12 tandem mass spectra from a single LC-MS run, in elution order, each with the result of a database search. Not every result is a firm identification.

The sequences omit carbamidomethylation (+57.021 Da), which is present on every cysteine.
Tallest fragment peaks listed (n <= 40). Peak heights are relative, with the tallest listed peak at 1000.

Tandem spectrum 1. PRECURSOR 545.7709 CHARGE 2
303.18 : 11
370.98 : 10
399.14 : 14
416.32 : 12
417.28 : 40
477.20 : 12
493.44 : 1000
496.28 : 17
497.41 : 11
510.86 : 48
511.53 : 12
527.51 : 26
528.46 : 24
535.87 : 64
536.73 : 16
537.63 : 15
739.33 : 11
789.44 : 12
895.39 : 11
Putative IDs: no reliable match

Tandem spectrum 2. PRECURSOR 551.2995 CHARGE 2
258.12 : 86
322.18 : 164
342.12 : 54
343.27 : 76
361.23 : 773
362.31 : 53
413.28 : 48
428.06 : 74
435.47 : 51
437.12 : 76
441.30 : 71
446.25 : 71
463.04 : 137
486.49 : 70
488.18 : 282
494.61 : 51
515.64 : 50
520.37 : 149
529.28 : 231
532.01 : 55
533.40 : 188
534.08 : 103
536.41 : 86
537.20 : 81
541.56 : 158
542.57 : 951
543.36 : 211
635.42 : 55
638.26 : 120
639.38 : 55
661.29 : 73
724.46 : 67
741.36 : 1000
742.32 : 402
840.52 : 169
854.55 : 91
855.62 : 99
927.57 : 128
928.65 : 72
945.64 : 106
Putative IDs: {"RANVGGADVSR": "fairly high"}
Stretches of unproven order: A2-N3, G5-D8
Interpreted peaks:
* 342.12 = b_3
* 343.27 = y_3-H2O
* 361.23 = y_3
* 362.31 = y_3 isotope
* 413.28 = a_4
* 441.30 = b_4
* 529.28 = y_5-H2O
* 542.57 = precursor-H2O(2+)
* 661.29 = y_7
* 724.46 = b_8-NH3
* 741.36 = b_8
* 742.32 = b_8 isotope
* 840.52 = b_9
* 927.57 = b_10
* 945.64 = y_10

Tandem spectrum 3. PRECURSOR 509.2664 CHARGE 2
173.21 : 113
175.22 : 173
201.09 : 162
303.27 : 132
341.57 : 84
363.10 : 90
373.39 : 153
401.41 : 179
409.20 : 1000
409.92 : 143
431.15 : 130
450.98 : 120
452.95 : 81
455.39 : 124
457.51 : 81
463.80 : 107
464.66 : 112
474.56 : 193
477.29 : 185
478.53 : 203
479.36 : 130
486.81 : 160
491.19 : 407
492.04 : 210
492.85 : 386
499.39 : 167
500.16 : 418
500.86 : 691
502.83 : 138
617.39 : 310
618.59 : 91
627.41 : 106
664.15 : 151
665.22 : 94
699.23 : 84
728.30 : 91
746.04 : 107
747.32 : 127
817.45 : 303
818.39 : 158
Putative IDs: {"AEAEWQKR": "fairly high"}
Stretches of unproven order: A1-E2, A3-E4, W5-Q6
Interpreted peaks:
* 173.21 = a_2
* 175.22 = y_1
* 201.09 = b_2
* 303.27 = y_2
* 409.20 = y_6(2+)
* 500.16 = precursor-H2O(2+)
* 617.39 = y_4
* 817.45 = y_6
* 818.39 = y_6 isotope

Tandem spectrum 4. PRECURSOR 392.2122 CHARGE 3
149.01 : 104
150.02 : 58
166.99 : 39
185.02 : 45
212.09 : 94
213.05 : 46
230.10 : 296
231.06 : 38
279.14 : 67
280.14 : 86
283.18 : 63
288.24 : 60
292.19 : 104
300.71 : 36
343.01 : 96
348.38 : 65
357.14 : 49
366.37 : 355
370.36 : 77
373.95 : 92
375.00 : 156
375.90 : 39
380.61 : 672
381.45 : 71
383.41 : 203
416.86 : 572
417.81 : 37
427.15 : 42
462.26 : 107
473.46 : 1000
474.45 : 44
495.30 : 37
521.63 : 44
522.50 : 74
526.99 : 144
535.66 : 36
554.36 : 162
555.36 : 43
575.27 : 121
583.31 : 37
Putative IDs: {"DNLTRIEKEG": "fairly high"}
Stretches of unproven order: D1-N2, E7-G10
Interpreted peaks:
* 212.09 = b_2-H2O
* 230.10 = b_2
* 288.24 = y_5(2+)
* 300.71 = b_5(2+)
* 343.01 = b_3
* 366.37 = y_6(2+)
* 416.86 = y_7(2+)
* 427.15 = b_4-NH3
* 462.26 = y_4
* 473.46 = y_8(2+)
* 575.27 = y_5

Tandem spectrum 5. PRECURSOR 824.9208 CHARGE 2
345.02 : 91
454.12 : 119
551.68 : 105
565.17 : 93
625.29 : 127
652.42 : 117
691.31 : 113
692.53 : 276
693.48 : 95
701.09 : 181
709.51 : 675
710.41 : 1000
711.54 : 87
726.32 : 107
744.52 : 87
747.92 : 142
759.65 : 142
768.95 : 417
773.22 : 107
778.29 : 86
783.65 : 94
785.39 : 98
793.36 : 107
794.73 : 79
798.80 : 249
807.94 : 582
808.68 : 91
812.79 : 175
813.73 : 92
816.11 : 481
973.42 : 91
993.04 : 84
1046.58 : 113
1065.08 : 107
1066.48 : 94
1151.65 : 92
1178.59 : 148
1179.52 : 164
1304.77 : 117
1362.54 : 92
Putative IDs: unknown

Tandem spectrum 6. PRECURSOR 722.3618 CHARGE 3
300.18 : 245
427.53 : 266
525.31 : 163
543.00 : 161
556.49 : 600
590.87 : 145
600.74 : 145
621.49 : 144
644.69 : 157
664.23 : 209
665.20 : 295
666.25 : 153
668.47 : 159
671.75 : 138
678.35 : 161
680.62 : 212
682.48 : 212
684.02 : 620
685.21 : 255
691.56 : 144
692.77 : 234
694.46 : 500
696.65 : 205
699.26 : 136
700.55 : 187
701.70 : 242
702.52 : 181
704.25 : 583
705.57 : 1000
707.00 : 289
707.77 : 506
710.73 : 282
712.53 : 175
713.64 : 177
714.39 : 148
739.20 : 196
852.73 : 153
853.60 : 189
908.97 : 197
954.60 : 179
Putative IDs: unknown

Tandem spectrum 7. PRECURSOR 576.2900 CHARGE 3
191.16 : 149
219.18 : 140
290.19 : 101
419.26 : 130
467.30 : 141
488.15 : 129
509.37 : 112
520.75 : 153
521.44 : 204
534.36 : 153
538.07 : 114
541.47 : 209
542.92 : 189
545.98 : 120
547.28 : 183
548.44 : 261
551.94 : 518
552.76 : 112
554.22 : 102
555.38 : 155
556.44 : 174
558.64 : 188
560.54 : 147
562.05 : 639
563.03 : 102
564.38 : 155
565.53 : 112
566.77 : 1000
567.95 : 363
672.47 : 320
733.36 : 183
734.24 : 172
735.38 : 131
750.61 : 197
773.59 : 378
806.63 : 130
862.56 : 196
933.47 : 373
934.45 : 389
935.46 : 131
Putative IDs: unassigned

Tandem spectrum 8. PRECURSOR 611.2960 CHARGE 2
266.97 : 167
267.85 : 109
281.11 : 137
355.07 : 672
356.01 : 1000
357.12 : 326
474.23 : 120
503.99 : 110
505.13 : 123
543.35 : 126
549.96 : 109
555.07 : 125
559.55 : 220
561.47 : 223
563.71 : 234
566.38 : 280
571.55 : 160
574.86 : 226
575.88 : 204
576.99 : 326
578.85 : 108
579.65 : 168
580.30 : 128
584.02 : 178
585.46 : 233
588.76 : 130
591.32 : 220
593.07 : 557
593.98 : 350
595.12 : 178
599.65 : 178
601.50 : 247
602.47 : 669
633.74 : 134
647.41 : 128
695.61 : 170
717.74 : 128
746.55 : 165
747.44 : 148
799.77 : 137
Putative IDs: unknown

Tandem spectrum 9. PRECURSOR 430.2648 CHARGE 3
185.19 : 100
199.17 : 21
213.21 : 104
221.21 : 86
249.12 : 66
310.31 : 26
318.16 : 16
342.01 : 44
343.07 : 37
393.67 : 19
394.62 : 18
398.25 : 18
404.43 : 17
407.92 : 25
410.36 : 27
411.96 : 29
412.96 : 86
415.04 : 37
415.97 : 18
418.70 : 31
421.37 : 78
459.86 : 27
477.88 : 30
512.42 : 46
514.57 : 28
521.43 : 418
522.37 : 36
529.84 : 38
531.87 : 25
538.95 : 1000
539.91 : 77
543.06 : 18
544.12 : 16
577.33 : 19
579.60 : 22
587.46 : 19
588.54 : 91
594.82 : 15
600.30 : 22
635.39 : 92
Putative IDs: {"LVEIEALKFAR": "medium"}
Interpreted peaks:
* 185.19 = a_2
* 213.21 = b_2
* 521.43 = y_4
* 538.95 = y_9(2+)
* 588.54 = y_10(2+)

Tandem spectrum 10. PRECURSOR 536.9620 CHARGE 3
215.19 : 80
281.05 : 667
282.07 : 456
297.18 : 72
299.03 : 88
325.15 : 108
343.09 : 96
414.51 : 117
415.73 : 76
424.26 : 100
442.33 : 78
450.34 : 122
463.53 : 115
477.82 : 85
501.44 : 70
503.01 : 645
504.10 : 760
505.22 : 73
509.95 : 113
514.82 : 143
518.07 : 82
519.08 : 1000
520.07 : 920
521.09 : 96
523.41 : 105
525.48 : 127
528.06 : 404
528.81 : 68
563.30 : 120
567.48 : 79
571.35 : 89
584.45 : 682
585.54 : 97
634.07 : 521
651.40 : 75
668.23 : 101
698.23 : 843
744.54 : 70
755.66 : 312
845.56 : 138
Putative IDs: {"VDGAVVDRSFLFQR": "medium"}
Interpreted peaks:
* 215.19 = b_2
* 325.15 = b_4-H2O
* 343.09 = b_4
* 424.26 = b_5-H2O
* 442.33 = b_5
* 450.34 = y_3 or b_9(2+)
* 504.10 = y_13(3+)
* 514.82 = b_10-H2O(2+)
* 563.30 = y_4
* 571.35 = b_11-H2O(2+)
* 584.45 = y_9(2+)
* 634.07 = y_10(2+)
* 698.23 = y_12(2+)
* 755.66 = y_13(2+)

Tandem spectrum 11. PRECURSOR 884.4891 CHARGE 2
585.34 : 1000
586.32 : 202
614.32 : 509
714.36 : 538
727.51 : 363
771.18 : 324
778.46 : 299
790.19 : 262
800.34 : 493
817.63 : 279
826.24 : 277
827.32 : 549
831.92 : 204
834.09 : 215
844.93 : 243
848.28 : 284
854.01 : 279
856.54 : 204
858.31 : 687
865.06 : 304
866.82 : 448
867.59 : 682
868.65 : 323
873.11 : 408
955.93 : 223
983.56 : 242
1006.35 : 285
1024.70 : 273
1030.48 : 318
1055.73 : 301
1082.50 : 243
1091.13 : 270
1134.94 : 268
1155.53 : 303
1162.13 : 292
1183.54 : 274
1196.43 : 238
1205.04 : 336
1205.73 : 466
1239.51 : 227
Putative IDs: no peptide assigned

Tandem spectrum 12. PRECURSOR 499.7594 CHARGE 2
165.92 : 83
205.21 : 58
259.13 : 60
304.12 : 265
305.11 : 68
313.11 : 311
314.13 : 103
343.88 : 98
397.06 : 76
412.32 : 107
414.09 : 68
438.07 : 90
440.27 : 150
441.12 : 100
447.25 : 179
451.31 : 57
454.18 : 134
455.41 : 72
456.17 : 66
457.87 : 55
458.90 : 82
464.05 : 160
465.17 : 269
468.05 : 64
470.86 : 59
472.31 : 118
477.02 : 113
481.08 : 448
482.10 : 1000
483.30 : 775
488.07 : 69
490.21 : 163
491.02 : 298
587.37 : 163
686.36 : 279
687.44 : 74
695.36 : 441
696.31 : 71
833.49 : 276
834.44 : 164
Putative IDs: {"FGVPADVFF": "fairly high"}
Stretches of unproven order: F1-G2, P4-A5
Interpreted peaks:
* 165.92 = y_1
* 205.21 = b_2
* 304.12 = b_3
* 313.11 = y_2
* 412.32 = y_3
* 454.18 = b_5-H2O
* 472.31 = b_5
* 491.02 = precursor-H2O(2+)
* 587.37 = b_6
* 686.36 = b_7
* 687.44 = b_7 isotope
* 695.36 = y_6
* 696.31 = y_6 isotope
* 833.49 = b_8
* 834.44 = b_8 isotope

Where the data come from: The sample: organism: Azotobacter chroococcum; strain: NCIMB 8003; material: cells. Proteolysis: trypsin. MS2 spectra: CID, acquired on Orbitrap Fusion. Fragment masses are of low resolution, good to about 0.5 m/z.